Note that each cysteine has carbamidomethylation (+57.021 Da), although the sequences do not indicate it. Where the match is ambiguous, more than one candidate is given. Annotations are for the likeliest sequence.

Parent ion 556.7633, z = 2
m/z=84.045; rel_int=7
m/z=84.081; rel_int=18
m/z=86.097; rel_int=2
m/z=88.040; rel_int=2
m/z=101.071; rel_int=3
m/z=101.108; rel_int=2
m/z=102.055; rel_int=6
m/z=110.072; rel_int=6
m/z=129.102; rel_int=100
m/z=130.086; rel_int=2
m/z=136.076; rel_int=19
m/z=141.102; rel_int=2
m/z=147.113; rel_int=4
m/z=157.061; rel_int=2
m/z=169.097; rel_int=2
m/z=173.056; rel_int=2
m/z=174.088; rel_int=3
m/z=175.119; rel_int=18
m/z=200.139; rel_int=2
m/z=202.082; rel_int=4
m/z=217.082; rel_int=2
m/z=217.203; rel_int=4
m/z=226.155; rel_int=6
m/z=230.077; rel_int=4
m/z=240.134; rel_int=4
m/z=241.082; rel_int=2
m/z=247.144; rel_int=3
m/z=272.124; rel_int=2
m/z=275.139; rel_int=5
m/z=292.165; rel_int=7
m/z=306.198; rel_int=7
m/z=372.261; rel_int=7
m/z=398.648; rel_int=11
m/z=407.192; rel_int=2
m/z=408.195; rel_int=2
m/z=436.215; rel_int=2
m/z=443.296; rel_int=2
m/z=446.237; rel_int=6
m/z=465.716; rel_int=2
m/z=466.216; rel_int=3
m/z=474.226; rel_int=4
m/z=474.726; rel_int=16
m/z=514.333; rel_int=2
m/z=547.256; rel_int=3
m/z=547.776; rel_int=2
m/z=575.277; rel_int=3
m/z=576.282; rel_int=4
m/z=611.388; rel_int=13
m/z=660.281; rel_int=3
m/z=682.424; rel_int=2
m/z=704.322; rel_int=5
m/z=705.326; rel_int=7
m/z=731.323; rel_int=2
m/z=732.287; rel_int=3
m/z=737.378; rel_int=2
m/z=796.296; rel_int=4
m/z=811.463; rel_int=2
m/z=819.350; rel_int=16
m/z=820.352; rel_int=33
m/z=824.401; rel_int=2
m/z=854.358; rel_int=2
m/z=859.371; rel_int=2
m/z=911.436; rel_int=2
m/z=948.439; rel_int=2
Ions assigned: 175.12 is y(1), 436.22 is y(4), 737.38 is y(7), 824.40 is y(8), 911.44 is y(9), 202.08 is b(2), 660.28 is b(7)-NH3, 174.09 is a(2), 86.10 is immonium L/I
Likeliest peptide: NSSSSTLSSSR
Confidence in the match: fairly high
Chemical formula: C41H73N15O21; Error: +1.3 ppm; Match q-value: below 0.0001; Neutral mass: 1111.512 Da; Order not shown by the fragments: N1-S2, S5-L7

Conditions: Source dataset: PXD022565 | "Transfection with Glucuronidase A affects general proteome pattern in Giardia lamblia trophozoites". The material is from Giardia duodenalis assemblage B. Recorded for this sample: strain: WBC6; material: trophozoites; genotype: wild type (untransfected); medium: modified TYI-S-33. Proteins were proteolysed with trypsin. How were the spectra acquired? On Q Exactive HF, using HCD.